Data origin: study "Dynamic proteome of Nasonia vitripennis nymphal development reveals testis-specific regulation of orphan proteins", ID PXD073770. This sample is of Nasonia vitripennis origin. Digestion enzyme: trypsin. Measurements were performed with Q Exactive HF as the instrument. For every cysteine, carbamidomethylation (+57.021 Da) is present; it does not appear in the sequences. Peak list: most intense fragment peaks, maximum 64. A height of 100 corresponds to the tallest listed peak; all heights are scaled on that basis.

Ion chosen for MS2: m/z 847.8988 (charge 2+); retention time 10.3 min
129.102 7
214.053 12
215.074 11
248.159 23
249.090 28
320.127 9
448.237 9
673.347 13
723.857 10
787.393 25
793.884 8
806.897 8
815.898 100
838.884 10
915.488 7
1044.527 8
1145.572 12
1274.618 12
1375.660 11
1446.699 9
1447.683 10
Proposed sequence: TM[+15.9949]ATETEKNGPAAETK
Match probability: 99%
Theoretical neutral mass: 1693.7829 Da
Backbone bonds with an ion: 10 of 15
Annotated peaks: 129.102 = y1-H2O; 248.159 = y2; 249.090 = b2; 320.127 = b3; 448.237 = y4; 673.347 = y7; 723.857 = y14++; 787.393 = y8; 815.898 = parent-CH4SO++; 838.884 = parent-H2O++; 915.488 = y9; 1044.527 = y10; 1145.572 = y11; 1274.618 = y12; 1375.660 = y13; 1446.699 = y14